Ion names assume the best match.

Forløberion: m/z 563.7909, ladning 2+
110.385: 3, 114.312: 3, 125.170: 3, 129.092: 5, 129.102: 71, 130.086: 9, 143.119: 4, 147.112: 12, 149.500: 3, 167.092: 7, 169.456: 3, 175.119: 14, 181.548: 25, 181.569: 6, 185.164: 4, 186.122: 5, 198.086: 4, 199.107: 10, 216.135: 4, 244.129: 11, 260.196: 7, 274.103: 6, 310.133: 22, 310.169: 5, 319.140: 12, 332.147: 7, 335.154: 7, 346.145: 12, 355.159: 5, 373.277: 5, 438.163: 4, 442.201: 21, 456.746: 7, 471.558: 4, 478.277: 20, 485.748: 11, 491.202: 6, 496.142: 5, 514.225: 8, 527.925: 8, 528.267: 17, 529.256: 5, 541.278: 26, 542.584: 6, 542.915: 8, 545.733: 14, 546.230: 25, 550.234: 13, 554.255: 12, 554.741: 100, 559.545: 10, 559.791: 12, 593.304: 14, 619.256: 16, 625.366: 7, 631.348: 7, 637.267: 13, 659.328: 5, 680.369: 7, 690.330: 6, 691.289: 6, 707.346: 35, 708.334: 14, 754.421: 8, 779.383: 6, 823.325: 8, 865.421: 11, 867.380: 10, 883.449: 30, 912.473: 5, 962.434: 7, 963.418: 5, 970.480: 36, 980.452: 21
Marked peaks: 129.102 -> a1, 130.086 -> y1-NH3, 147.112 -> y1, 216.135 -> a2, 244.129 -> b2, 260.196 -> y2, 355.159 -> b3-H2O, 373.277 -> y3, 485.748 -> y8++, 625.366 -> y5, 867.380 -> b7, 883.449 -> y7, 970.480 -> y8, 980.452 -> b8
ID: [Carbamidomethyl]-VSEEHDILK
Confidence: 0.75
Measured neutral mass: 1125.567 Da

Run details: Sample from Mus musculus. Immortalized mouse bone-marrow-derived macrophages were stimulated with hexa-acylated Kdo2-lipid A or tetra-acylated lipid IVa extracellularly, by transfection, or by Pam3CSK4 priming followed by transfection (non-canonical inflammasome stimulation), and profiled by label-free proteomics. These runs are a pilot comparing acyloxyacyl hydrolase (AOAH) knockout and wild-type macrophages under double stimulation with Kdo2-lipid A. Sample conditions: strain: immortalized bone-marrow-derived macrophages (iBMDM); material: cells; genotype: wild type; treatment: Pam3CSK4 priming then transfected Kdo2-lipid A (double stimulation); time: 6 h priming then 24 h transfection. Proteolysis: trypsin. Acquisition: HCD on LTQ Orbitrap Elite.